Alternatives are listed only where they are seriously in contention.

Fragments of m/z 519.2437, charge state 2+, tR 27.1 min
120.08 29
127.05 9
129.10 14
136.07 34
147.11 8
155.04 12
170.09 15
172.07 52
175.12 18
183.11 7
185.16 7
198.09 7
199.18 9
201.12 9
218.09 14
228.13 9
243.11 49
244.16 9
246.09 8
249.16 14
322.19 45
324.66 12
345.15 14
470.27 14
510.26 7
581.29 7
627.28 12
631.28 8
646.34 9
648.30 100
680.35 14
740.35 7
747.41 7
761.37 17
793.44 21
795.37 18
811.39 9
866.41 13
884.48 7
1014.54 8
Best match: GNAFPNDFR
Confidence in the match: 99%
Precursor mass error: +0.2 ppm
Intensity explained: 52%
Cleavages seen: 5 of 8
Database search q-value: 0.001
Order taken from the database: G1-N2, P5-D7
Fragment assignments: y1 at 175.12, y2 at 322.19, y5 at 648.30, y5^2+ at 324.66, y6 at 795.37, y7 at 866.41, b2 at 172.07, b3 at 243.11, y5-NH3 at 631.28, b2-NH3 at 155.04, immonium F at 120.08

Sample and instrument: Proteins were proteolysed with trypsin. MS/MS on Orbitrap Exploris 480, fragmentation by HCD.